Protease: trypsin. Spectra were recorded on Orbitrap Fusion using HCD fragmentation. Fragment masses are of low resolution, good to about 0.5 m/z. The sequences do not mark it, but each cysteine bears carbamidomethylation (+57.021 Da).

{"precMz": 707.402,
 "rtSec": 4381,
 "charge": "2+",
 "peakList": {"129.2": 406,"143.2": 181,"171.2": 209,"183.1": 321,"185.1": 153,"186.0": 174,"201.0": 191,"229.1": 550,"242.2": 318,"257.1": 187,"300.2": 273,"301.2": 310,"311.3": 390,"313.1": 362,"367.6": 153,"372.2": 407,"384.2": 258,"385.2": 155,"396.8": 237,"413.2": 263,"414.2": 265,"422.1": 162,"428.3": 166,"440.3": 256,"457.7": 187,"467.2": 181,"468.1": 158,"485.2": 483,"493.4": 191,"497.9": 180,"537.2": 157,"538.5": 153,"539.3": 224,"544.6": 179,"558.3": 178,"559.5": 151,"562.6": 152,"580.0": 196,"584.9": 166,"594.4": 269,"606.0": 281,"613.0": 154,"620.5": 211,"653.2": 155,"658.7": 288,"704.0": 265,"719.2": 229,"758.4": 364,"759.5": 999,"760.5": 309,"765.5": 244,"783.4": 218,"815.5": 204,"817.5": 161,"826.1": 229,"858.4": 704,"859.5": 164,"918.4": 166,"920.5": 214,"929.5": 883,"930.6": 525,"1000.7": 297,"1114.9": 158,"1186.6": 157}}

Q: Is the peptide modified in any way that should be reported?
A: Nope.

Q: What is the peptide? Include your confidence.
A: LDANAAVTVEALVK, probability 99%

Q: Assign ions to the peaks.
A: a2+ = 201.0; b2+ = 229.1; b3+ = 300.2; b4+ = 414.2; b5-H2O+ = 467.2; b5+ = 485.2; y7+ = 759.5; y7+ isotope = 760.5; y8+ = 858.4; y8+ isotope = 859.5; y9+ = 929.5; y9+ isotope = 930.6; y10+ = 1000.7

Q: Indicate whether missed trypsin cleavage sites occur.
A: Count: 0.

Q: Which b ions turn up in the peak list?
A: b2, b3, b4 and b5.

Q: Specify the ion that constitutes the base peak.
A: The ion observed at m/z 759.5 is y7+. It represents the last 7 residues (TVEALVK), charge 1+.